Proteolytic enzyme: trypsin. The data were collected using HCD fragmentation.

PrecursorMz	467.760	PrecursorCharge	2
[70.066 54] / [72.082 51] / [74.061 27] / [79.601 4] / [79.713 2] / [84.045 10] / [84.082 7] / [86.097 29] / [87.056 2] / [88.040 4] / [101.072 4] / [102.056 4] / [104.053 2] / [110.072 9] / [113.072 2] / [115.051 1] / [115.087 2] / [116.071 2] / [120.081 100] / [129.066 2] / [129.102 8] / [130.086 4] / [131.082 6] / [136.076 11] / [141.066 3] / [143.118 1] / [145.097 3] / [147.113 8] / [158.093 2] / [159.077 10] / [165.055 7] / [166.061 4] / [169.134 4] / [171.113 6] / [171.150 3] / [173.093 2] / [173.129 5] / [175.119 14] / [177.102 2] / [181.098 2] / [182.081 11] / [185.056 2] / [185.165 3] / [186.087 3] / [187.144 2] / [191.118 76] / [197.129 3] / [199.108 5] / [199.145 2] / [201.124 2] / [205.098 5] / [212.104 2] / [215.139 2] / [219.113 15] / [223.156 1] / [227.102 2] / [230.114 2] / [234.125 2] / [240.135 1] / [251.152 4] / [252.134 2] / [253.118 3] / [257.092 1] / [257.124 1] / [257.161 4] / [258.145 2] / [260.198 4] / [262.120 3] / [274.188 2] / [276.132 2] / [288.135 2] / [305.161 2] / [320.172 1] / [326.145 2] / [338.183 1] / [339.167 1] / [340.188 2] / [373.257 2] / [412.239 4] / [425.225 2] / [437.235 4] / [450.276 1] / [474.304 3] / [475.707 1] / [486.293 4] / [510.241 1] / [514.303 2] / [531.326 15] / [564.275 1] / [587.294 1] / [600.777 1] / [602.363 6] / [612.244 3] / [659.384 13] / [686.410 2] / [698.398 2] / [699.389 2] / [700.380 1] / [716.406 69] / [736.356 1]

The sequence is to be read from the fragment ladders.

The 2+ precursor at m/z 467.760 corresponds to a neutral mass of 933.505 Da.

The y series is read from the C-terminus and starts from water plus a proton (19.018):
y1 175.119: +156.101 = R
y2 274.188: +99.069 = V
y3 373.257: +99.069 = V
y4 474.304: +101.047 = T
y5 531.326: +57.022 = G
y6 602.363: +71.037 = A
y7 659.384: +57.021 = G
y8 716.406: +57.022 = G
Spacing between the final y ion and MH+: 218.11 = possibly A + F

Series: b; read from: N-terminus; start: a proton (1.007):
b2 219.113: +218.106 = possibly A + F
b3 276.132: +57.019 = G

Partial sequence: [218.106]GGAGTVVR.

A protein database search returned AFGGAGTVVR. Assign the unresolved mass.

218.106 Da is AF, whose residues add up to 218.106.
Total: 933.503 Da calculated, 933.505 Da from the precursor.

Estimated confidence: very high
Peaks accounted for: 175.119 is y(1)+, 274.188 is y(2)+, 373.257 is y(3)+, 474.304 is y(4)+, 531.326 is y(5)+, 602.363 is y(6)+, 659.384 is y(7)+, 716.406 is y(8)+, 219.113 is b(2)+, 276.132 is b(3)+, 158.093 is y(1)-NH3+, 257.161 is y(2)-NH3+, 514.303 is y(5)-NH3+, 698.398 is y(8)-H2O+, 191.118 is a(2)+, 87.056 is int. GG-CO, 101.072 is int. GA-CO, 115.051 is int. GG, 129.066 is int. GA, 131.082 is int. GT-CO, 141.066 is int. GT-H2O, 159.077 is int. GT, 171.150 is int. VV-CO, 173.129 is int. TV-CO, 177.102 is int. FG-CO, 186.087 is int. GGA, 199.145 is int. VV, 201.124 is int. TV, 205.098 is int. FG, 212.104 is int. AGT-H2O, 230.114 is int. AGT, 240.135 is int. GTV-H2O, 258.145 is int. GTV, 262.120 is int. FGG, 72.082 is immonium V, 74.061 is immonium T, 120.081 is immonium F